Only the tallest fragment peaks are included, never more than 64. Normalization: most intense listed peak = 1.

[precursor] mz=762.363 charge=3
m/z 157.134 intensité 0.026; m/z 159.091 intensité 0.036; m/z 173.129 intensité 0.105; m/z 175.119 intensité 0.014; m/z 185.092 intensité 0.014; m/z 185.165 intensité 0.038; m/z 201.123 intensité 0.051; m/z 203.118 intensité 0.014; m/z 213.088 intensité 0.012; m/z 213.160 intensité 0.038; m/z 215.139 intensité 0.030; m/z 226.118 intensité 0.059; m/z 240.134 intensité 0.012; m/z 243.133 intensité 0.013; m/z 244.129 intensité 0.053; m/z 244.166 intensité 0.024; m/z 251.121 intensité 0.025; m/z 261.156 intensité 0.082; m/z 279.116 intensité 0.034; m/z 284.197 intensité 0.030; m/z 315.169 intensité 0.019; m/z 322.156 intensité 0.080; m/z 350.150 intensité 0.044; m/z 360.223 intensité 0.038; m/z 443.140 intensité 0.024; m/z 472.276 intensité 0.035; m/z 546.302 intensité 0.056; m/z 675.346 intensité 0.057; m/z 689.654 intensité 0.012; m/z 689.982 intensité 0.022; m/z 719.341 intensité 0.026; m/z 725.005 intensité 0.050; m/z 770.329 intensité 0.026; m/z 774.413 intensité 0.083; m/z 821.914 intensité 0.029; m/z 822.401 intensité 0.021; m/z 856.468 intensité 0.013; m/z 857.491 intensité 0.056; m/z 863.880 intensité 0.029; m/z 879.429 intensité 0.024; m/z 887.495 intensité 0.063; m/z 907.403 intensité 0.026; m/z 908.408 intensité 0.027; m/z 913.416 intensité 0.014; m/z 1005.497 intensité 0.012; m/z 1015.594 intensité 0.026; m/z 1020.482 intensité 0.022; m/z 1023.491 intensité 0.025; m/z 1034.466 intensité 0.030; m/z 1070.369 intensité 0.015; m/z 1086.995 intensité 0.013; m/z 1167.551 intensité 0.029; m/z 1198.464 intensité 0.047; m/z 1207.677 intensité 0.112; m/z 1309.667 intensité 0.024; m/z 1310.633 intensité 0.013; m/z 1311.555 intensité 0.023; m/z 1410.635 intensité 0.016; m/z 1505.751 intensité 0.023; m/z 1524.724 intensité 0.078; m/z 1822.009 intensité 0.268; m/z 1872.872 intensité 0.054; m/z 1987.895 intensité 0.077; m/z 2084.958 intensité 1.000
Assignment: LSPDDDHMTEEKIVEWVNK
Estimated confidence: almost certain
Mods: none
Elemental formula: C99H153N25O35S
Monoisotopic mass: 2284.0682 Da
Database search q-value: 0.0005
Protein's organism: Nematostella vectensis
Observed mass: 2284.067 Da
Order taken from the database: L1-S2, M8-E11, N18-K19
Matched peaks: y17 (2084.96), a2 (173.13), y6 (774.41), y2 (261.16), y16 (1987.90), y7 (887.50), y5 (675.35), y4 (546.30), y15 (1872.87), y2-NH3 (244.13), b2 (201.12), internal IV (213.16), y3 (360.22), internal IV-CO (185.17), W immonium (159.09), y17-NH3++ (1034.47), y13++ (821.91), y8 (1015.59), internal PDDD (443.14), y14++ (879.43), y12 (1505.75), internal SP (185.09), internal PD (213.09)

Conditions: The material is from Nematostella vectensis. Protease for the digest: trypsin. Run on Q Exactive. Note that fragments of known charge are reported as if singly charged.